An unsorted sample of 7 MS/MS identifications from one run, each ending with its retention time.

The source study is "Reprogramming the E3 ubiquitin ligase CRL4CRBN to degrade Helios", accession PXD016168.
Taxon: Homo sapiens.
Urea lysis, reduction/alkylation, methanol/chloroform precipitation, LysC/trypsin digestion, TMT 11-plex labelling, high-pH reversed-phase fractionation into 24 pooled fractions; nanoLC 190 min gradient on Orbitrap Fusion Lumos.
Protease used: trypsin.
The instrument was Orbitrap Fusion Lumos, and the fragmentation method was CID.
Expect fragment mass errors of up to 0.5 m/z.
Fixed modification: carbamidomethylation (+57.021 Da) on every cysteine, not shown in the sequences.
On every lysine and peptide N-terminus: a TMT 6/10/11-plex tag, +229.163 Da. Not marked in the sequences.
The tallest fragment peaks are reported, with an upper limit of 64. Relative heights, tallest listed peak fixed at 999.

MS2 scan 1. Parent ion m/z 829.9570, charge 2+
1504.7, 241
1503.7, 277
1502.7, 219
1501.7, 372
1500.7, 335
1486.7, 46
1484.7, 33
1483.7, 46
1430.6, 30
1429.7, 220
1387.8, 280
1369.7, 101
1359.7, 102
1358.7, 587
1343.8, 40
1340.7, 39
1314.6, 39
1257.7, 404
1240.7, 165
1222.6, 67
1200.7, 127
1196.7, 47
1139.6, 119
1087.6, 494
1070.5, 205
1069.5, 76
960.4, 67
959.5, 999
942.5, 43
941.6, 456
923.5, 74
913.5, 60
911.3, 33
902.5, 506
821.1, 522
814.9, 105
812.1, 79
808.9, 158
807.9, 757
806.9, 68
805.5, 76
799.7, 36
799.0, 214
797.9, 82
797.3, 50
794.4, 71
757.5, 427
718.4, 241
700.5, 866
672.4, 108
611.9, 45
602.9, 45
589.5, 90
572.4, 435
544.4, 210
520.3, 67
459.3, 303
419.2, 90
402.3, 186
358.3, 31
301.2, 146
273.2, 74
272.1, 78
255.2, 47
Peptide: ATGLQGPSPTTFPR [very strong, 99%]
Annotated peaks:
1504.7, 241 <unassigned>
1503.7, 277 <unassigned>
1502.7, 219 <unassigned>
1501.7, 372 <unassigned>
1500.7, 335 <unassigned>
1486.7, 46 <unassigned>
1484.7, 33 <unassigned>
1483.7, 46 <unassigned>
1430.6, 30 <unassigned>
1429.7, 220 <unassigned>
1387.8, 280 <b(12)>
1369.7, 101 <b(12)-H2O>
1359.7, 102 <y(13) isotope>
1358.7, 587 <y(13)>
1343.8, 40 <unassigned>
1340.7, 39 <y(13)-H2O>
1314.6, 39 <unassigned>
1257.7, 404 <y(12)>
1240.7, 165 <b(11)>
1222.6, 67 <b(11)-H2O>
1200.7, 127 <y(11)>
1196.7, 47 <unassigned>
1139.6, 119 <b(10)>
1087.6, 494 <y(10)>
1070.5, 205 <y(10)-NH3>
1069.5, 76 <y(10)-H2O>
960.4, 67 <y(9) isotope>
959.5, 999 <y(9)>
942.5, 43 <unassigned>
941.6, 456 <b(8)>
923.5, 74 <b(8)-H2O>
913.5, 60 <a(8)>
911.3, 33 <unassigned>
902.5, 506 <y(8)>
821.1, 522 <parent-H2O++>
814.9, 105 <unassigned>
812.1, 79 <unassigned>
808.9, 158 <unassigned>
807.9, 757 <unassigned>
806.9, 68 <unassigned>
805.5, 76 <y(7)>
799.7, 36 <unassigned>
799.0, 214 <unassigned>
797.9, 82 <unassigned>
797.3, 50 <unassigned>
794.4, 71 <unassigned>
757.5, 427 <b(6)>
718.4, 241 <y(6)>
700.5, 866 <b(5)>
672.4, 108 <a(5)>
611.9, 45 <unassigned>
602.9, 45 <unassigned>
589.5, 90 <unassigned>
572.4, 435 <b(4)>
544.4, 210 <a(4) or y(10)++>
520.3, 67 <y(4)>
459.3, 303 <b(3)>
419.2, 90 <y(3)>
402.3, 186 <b(2)>
358.3, 31 <unassigned>
301.2, 146 <b(1)>
273.2, 74 <unassigned>
272.1, 78 <y(2)>
255.2, 47 <y(2)-NH3>
Eluted at 70.7 min

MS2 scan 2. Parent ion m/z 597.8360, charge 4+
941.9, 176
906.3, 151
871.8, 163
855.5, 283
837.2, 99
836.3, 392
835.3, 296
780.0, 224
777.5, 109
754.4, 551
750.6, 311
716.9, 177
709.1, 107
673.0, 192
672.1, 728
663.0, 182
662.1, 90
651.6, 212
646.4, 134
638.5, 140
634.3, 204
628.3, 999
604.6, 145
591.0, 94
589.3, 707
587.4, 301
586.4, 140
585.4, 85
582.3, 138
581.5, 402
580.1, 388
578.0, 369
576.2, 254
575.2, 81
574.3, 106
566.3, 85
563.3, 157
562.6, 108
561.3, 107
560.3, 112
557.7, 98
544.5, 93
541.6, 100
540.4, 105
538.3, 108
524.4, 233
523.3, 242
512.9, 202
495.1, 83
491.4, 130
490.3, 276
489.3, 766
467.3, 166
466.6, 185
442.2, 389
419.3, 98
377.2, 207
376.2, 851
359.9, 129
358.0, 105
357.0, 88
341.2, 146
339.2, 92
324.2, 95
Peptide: IM[Oxidation]ETDPLQQGQALASALK [very strong, 99%]
Annotated peaks:
941.9, 176 <unassigned>
906.3, 151 <unassigned>
871.8, 163 <b(14)++>
855.5, 283 <unassigned>
837.2, 99 <unassigned>
836.3, 392 <b(13)++>
835.3, 296 <b(5)>
780.0, 224 <unassigned>
777.5, 109 <y(13)++>
754.4, 551 <unassigned>
750.6, 311 <unassigned>
716.9, 177 <unassigned>
709.1, 107 <unassigned>
673.0, 192 <unassigned>
672.1, 728 <y(11)++>
663.0, 182 <unassigned>
662.1, 90 <unassigned>
651.6, 212 <b(9)++>
646.4, 134 <unassigned>
638.5, 140 <unassigned>
634.3, 204 <unassigned>
628.3, 999 <unassigned>
604.6, 145 <unassigned>
591.0, 94 <unassigned>
589.3, 707 <unassigned>
587.4, 301 <unassigned>
586.4, 140 <unassigned>
585.4, 85 <unassigned>
582.3, 138 <unassigned>
581.5, 402 <unassigned>
580.1, 388 <unassigned>
578.0, 369 <unassigned>
576.2, 254 <unassigned>
575.2, 81 <unassigned>
574.3, 106 <unassigned>
566.3, 85 <unassigned>
563.3, 157 <unassigned>
562.6, 108 <unassigned>
561.3, 107 <unassigned>
560.3, 112 <y(3)>
557.7, 98 <unassigned>
544.5, 93 <y(9)++>
541.6, 100 <unassigned>
540.4, 105 <unassigned>
538.3, 108 <unassigned>
524.4, 233 <unassigned>
523.3, 242 <unassigned>
512.9, 202 <unassigned>
495.1, 83 <unassigned>
491.4, 130 <unassigned>
490.3, 276 <unassigned>
489.3, 766 <y(2)>
467.3, 166 <unassigned>
466.6, 185 <unassigned>
442.2, 389 <unassigned>
419.3, 98 <unassigned>
377.2, 207 <y(1) isotope>
376.2, 851 <y(1)>
359.9, 129 <unassigned>
358.0, 105 <unassigned>
357.0, 88 <unassigned>
341.2, 146 <unassigned>
339.2, 92 <unassigned>
324.2, 95 <unassigned>
Eluted at 174.2 min

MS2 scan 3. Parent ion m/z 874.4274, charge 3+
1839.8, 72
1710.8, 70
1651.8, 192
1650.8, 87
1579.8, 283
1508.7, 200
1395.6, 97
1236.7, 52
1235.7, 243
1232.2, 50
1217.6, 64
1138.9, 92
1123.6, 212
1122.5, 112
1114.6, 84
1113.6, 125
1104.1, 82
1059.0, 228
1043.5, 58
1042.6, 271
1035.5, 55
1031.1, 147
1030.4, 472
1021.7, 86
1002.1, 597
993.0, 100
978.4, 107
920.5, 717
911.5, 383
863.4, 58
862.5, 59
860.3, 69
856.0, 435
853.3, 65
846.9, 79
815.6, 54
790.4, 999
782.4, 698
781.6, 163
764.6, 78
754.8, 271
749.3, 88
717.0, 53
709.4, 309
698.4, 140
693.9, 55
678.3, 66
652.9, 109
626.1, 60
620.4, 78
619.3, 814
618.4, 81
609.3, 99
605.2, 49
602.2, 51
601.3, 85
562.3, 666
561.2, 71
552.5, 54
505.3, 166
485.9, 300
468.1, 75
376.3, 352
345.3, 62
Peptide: AFTEANDGSLCLAMEYGGEK [very strong, 99%]
Annotated peaks:
1839.8, 72 <b(15)>
1710.8, 70 <b(14)>
1651.8, 192 <unassigned>
1650.8, 87 <unassigned>
1579.8, 283 <b(13)>
1508.7, 200 <b(12)>
1395.6, 97 <b(11)>
1236.7, 52 <b(10) isotope>
1235.7, 243 <b(10)>
1232.2, 50 <unassigned>
1217.6, 64 <b(10)-H2O>
1138.9, 92 <unassigned>
1123.6, 212 <b(19)++>
1122.5, 112 <b(9)>
1114.6, 84 <y(8) isotope>
1113.6, 125 <y(8)>
1104.1, 82 <unassigned>
1059.0, 228 <b(18)++>
1043.5, 58 <y(7) isotope>
1042.6, 271 <y(7)>
1035.5, 55 <b(8)>
1031.1, 147 <unassigned>
1030.4, 472 <b(17)++>
1021.7, 86 <b(17)-H2O++>
1002.1, 597 <b(16)++>
993.0, 100 <b(16)-H2O++>
978.4, 107 <b(7)>
920.5, 717 <b(15)++>
911.5, 383 <y(6)>
863.4, 58 <unassigned>
862.5, 59 <unassigned>
860.3, 69 <unassigned>
856.0, 435 <b(14)++>
853.3, 65 <unassigned>
846.9, 79 <b(14)-H2O++>
815.6, 54 <unassigned>
790.4, 999 <b(13)++>
782.4, 698 <y(5)>
781.6, 163 <b(13)-H2O++>
764.6, 78 <y(5)-H2O>
754.8, 271 <b(12)++>
749.3, 88 <b(5)>
717.0, 53 <unassigned>
709.4, 309 <unassigned>
698.4, 140 <b(11)++>
693.9, 55 <y(10)++>
678.3, 66 <b(4)>
652.9, 109 <unassigned>
626.1, 60 <unassigned>
620.4, 78 <y(4) isotope>
619.3, 814 <y(4)>
618.4, 81 <b(10)++>
609.3, 99 <b(10)-H2O++>
605.2, 49 <unassigned>
602.2, 51 <unassigned>
601.3, 85 <y(4)-H2O>
562.3, 666 <y(3)>
561.2, 71 <unassigned>
552.5, 54 <unassigned>
505.3, 166 <y(2)>
485.9, 300 <unassigned>
468.1, 75 <unassigned>
376.3, 352 <y(1)>
345.3, 62 <unassigned>
Eluted at 153.7 min

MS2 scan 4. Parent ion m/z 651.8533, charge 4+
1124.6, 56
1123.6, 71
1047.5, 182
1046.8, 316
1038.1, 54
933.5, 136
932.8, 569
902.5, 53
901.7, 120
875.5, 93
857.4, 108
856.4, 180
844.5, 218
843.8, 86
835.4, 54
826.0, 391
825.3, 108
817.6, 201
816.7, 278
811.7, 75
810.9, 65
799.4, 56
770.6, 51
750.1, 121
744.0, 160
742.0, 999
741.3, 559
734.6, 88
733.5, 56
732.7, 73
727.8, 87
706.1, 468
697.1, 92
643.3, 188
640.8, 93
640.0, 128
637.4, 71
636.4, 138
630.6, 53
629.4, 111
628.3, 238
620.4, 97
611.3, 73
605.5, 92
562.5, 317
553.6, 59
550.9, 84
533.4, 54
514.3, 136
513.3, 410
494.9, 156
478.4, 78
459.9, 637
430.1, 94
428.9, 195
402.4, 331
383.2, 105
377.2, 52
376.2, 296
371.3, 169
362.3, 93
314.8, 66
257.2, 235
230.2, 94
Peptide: KTDDFGSSNAPAVDLDHK [very strong, 99%]
Annotated peaks:
1124.6, 56 <y(8) isotope>
1123.6, 71 <y(8)>
1047.5, 182 <b(5)-H2O>
1046.8, 316 <b(16)++>
1038.1, 54 <unassigned>
933.5, 136 <unassigned>
932.8, 569 <b(14)++>
902.5, 53 <unassigned>
901.7, 120 <y(15)++>
875.5, 93 <unassigned>
857.4, 108 <y(5) isotope>
856.4, 180 <y(5)>
844.5, 218 <unassigned>
843.8, 86 <y(14)++>
835.4, 54 <unassigned>
826.0, 391 <unassigned>
825.3, 108 <b(12)++>
817.6, 201 <unassigned>
816.7, 278 <unassigned>
811.7, 75 <unassigned>
810.9, 65 <unassigned>
799.4, 56 <unassigned>
770.6, 51 <y(13)++>
750.1, 121 <unassigned>
744.0, 160 <b(17)+++>
742.0, 999 <y(12)++>
741.3, 559 <y(4) or b(10)++>
734.6, 88 <unassigned>
733.5, 56 <unassigned>
732.7, 73 <unassigned>
727.8, 87 <unassigned>
706.1, 468 <b(9)++>
697.1, 92 <unassigned>
643.3, 188 <unassigned>
640.8, 93 <unassigned>
640.0, 128 <unassigned>
637.4, 71 <unassigned>
636.4, 138 <unassigned>
630.6, 53 <unassigned>
629.4, 111 <y(3) isotope>
628.3, 238 <y(3)>
620.4, 97 <unassigned>
611.3, 73 <y(3)-NH3>
605.5, 92 <b(7)++>
562.5, 317 <unassigned>
553.6, 59 <unassigned>
550.9, 84 <unassigned>
533.4, 54 <b(5)++>
514.3, 136 <y(2) isotope>
513.3, 410 <y(2)>
494.9, 156 <unassigned>
478.4, 78 <y(6)++>
459.9, 637 <b(4)++>
430.1, 94 <unassigned>
428.9, 195 <y(5)++>
402.4, 331 <b(3)++>
383.2, 105 <unassigned>
377.2, 52 <y(1) isotope>
376.2, 296 <y(1)>
371.3, 169 <y(4)++>
362.3, 93 <unassigned>
314.8, 66 <y(3)++>
257.2, 235 <y(2)++>
230.2, 94 <unassigned>
Eluted at 59.6 min

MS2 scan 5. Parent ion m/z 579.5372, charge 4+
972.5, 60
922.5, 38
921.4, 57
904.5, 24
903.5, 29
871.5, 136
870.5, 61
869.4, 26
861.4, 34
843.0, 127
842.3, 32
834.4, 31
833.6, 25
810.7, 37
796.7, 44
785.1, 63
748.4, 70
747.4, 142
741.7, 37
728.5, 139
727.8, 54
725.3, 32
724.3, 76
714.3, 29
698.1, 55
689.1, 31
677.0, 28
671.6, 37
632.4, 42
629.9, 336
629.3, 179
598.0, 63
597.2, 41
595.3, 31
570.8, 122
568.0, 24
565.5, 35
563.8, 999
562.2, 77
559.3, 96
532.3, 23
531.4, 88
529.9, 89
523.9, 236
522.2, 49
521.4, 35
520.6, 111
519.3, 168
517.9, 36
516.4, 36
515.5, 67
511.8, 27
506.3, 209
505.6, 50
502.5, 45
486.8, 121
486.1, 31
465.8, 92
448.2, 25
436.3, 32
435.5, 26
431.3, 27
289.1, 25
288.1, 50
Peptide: AFAIDSSHPWLHECM[Oxidation]IR [very strong, 99%]
Annotated peaks:
972.5, 60 <unassigned>
922.5, 38 <b(7) isotope>
921.4, 57 <b(7)>
904.5, 24 <unassigned>
903.5, 29 <unassigned>
871.5, 136 <unassigned>
870.5, 61 <unassigned>
869.4, 26 <unassigned>
861.4, 34 <y(6)>
843.0, 127 <unassigned>
842.3, 32 <unassigned>
834.4, 31 <b(6)>
833.6, 25 <unassigned>
810.7, 37 <unassigned>
796.7, 44 <unassigned>
785.1, 63 <unassigned>
748.4, 70 <b(5) isotope>
747.4, 142 <b(5)>
741.7, 37 <unassigned>
728.5, 139 <unassigned>
727.8, 54 <unassigned>
725.3, 32 <y(5) isotope>
724.3, 76 <y(5)>
714.3, 29 <unassigned>
698.1, 55 <unassigned>
689.1, 31 <unassigned>
677.0, 28 <unassigned>
671.6, 37 <unassigned>
632.4, 42 <b(4)>
629.9, 336 <unassigned>
629.3, 179 <y(9)++>
598.0, 63 <unassigned>
597.2, 41 <unassigned>
595.3, 31 <y(4)>
570.8, 122 <unassigned>
568.0, 24 <unassigned>
565.5, 35 <unassigned>
563.8, 999 <unassigned>
562.2, 77 <unassigned>
559.3, 96 <unassigned>
532.3, 23 <unassigned>
531.4, 88 <b(12)+++>
529.9, 89 <b(8)++>
523.9, 236 <y(12)+++>
522.2, 49 <unassigned>
521.4, 35 <unassigned>
520.6, 111 <unassigned>
519.3, 168 <b(3)>
517.9, 36 <unassigned>
516.4, 36 <unassigned>
515.5, 67 <unassigned>
511.8, 27 <unassigned>
506.3, 209 <unassigned>
505.6, 50 <unassigned>
502.5, 45 <unassigned>
486.8, 121 <unassigned>
486.1, 31 <unassigned>
465.8, 92 <y(10)+++>
448.2, 25 <b(2)>
436.3, 32 <unassigned>
435.5, 26 <unassigned>
431.3, 27 <unassigned>
289.1, 25 <unassigned>
288.1, 50 <y(2)>
Eluted at 90.5 min

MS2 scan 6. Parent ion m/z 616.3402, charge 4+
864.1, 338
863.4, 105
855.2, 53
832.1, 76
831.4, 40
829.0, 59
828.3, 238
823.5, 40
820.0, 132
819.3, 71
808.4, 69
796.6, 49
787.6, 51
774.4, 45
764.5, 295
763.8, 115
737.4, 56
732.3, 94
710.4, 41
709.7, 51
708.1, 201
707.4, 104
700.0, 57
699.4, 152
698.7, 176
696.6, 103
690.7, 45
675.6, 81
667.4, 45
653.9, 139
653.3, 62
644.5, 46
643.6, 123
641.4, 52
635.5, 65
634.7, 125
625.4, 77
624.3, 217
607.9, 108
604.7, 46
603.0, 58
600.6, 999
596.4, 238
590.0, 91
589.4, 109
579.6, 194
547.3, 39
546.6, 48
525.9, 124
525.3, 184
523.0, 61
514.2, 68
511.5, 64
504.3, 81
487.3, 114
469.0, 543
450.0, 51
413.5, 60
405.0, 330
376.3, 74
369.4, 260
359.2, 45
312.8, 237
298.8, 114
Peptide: EQHLAQLQQLQQM[Oxidation]HQK [very strong, 99%]
Annotated peaks:
864.1, 338 <unassigned>
863.4, 105 <y(12)++>
855.2, 53 <unassigned>
832.1, 76 <unassigned>
831.4, 40 <unassigned>
829.0, 59 <unassigned>
828.3, 238 <y(11)++>
823.5, 40 <unassigned>
820.0, 132 <unassigned>
819.3, 71 <unassigned>
808.4, 69 <b(5)>
796.6, 49 <unassigned>
787.6, 51 <unassigned>
774.4, 45 <unassigned>
764.5, 295 <unassigned>
763.8, 115 <y(10)++>
737.4, 56 <b(4)>
732.3, 94 <unassigned>
710.4, 41 <unassigned>
709.7, 51 <unassigned>
708.1, 201 <unassigned>
707.4, 104 <y(9)++>
700.0, 57 <unassigned>
699.4, 152 <unassigned>
698.7, 176 <unassigned>
696.6, 103 <unassigned>
690.7, 45 <unassigned>
675.6, 81 <unassigned>
667.4, 45 <unassigned>
653.9, 139 <unassigned>
653.3, 62 <unassigned>
644.5, 46 <unassigned>
643.6, 123 <y(8)++>
641.4, 52 <y(3)>
635.5, 65 <unassigned>
634.7, 125 <unassigned>
625.4, 77 <b(3) isotope>
624.3, 217 <b(3)>
607.9, 108 <unassigned>
604.7, 46 <unassigned>
603.0, 58 <unassigned>
600.6, 999 <unassigned>
596.4, 238 <a(3)>
590.0, 91 <unassigned>
589.4, 109 <b(8)++>
579.6, 194 <y(7)++>
547.3, 39 <unassigned>
546.6, 48 <unassigned>
525.9, 124 <unassigned>
525.3, 184 <b(7)++>
523.0, 61 <unassigned>
514.2, 68 <unassigned>
511.5, 64 <unassigned>
504.3, 81 <y(2)>
487.3, 114 <b(2)>
469.0, 543 <b(6)++>
450.0, 51 <unassigned>
413.5, 60 <unassigned>
405.0, 330 <b(5)++>
376.3, 74 <y(1)>
369.4, 260 <b(4)++>
359.2, 45 <unassigned>
312.8, 237 <b(3)++>
298.8, 114 <unassigned>
Eluted at 40.8 min

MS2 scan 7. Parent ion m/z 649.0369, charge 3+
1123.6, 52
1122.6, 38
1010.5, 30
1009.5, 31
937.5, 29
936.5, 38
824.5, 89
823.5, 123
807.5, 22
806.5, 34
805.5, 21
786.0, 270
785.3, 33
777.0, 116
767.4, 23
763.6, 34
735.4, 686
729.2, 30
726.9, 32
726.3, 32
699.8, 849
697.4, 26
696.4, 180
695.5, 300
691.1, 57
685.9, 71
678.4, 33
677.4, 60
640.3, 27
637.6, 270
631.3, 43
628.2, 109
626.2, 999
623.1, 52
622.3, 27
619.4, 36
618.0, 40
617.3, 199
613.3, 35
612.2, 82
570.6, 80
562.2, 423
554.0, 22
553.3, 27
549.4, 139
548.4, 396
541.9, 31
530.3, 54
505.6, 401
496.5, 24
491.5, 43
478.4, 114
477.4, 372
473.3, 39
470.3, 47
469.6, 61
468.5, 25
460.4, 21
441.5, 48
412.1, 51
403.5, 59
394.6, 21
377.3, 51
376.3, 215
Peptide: DHATLNGALQFATK [very strong, 99%]
Annotated peaks:
1123.6, 52 <unassigned>
1122.6, 38 <b(9)>
1010.5, 30 <unassigned>
1009.5, 31 <b(8)>
937.5, 29 <unassigned>
936.5, 38 <y(6)>
824.5, 89 <unassigned>
823.5, 123 <y(5)>
807.5, 22 <y(5)-NH3 isotope>
806.5, 34 <y(5)-NH3>
805.5, 21 <y(5)-H2O>
786.0, 270 <unassigned>
785.3, 33 <unassigned>
777.0, 116 <unassigned>
767.4, 23 <b(5)>
763.6, 34 <unassigned>
735.4, 686 <b(12)++>
729.2, 30 <unassigned>
726.9, 32 <unassigned>
726.3, 32 <unassigned>
699.8, 849 <b(11)++>
697.4, 26 <unassigned>
696.4, 180 <unassigned>
695.5, 300 <y(4)>
691.1, 57 <unassigned>
685.9, 71 <unassigned>
678.4, 33 <unassigned>
677.4, 60 <unassigned>
640.3, 27 <unassigned>
637.6, 270 <y(10)-H2O++>
631.3, 43 <unassigned>
628.2, 109 <unassigned>
626.2, 999 <b(10)++>
623.1, 52 <unassigned>
622.3, 27 <unassigned>
619.4, 36 <unassigned>
618.0, 40 <unassigned>
617.3, 199 <unassigned>
613.3, 35 <unassigned>
612.2, 82 <unassigned>
570.6, 80 <unassigned>
562.2, 423 <b(9)++>
554.0, 22 <unassigned>
553.3, 27 <b(3)>
549.4, 139 <y(3) isotope>
548.4, 396 <y(3)>
541.9, 31 <unassigned>
530.3, 54 <y(3)-H2O>
505.6, 401 <b(8)++>
496.5, 24 <unassigned>
491.5, 43 <unassigned>
478.4, 114 <y(2) isotope>
477.4, 372 <y(2)>
473.3, 39 <unassigned>
470.3, 47 <unassigned>
469.6, 61 <unassigned>
468.5, 25 <unassigned>
460.4, 21 <unassigned>
441.5, 48 <unassigned>
412.1, 51 <unassigned>
403.5, 59 <unassigned>
394.6, 21 <unassigned>
377.3, 51 <y(1) isotope>
376.3, 215 <y(1)>
Eluted at 93.1 min